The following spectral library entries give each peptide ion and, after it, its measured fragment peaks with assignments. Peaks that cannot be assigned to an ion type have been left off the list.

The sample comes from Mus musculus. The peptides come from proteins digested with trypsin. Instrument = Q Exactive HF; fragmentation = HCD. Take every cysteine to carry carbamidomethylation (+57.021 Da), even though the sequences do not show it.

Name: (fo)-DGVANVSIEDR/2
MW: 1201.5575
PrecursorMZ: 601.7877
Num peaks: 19
159.113 140 internal VS-CO
173.129 112 internal SI-CO
175.119 505 y1
186.088 127 internal AN
187.108 191 internal VS
201.124 113 internal SI
272.124 440 a3
282.108 111 b3-H2O
290.146 168 y2
300.119 764 b3
371.157 306 b4
530.272 835 y10++
584.274 134 b6
619.305 999 y5
718.375 293 y6
815.392 201 y7-NH3
832.415 622 y7
886.426 230 y8-NH3
903.453 767 y8
P(correct): 85%

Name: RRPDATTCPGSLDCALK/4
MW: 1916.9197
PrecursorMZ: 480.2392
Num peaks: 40
147.113 479 y1
155.082 149 internal PG
173.129 469 internal SL-CO
201.124 137 internal SL
224.103 104 internal PGS-H2O
229.119 71 internal LD
232.075 95 internal CA
242.114 157 internal PGS
260.197 204 y2
263.149 811 b4++
276.065 64 internal DC
298.667 133 b5++
331.234 107 y3
340.185 100 b6-H2O++
345.159 60 internal CAL
347.102 297 internal DCA
349.191 233 b6++
360.192 68 y6++
390.710 492 b7-H2O++
399.715 946 b7++
460.188 112 internal TTCP
470.725 161 b8-H2O++
471.735 102 y9-H2O++
491.265 428 y4
508.262 67 b4-NH3
525.290 165 b4
556.768 589 b10++
591.277 335 b16+++
600.284 169 b11++
606.293 999 y5
705.333 118 b13-H2O++
714.337 57 b13++
714.839 84 b13++ M+1
719.377 535 y6
788.395 94 y7-H2O
806.409 580 y7
845.423 320 y8-H2O
863.433 403 y8
942.474 385 y9-H2O
960.484 187 y9
P(correct): 99%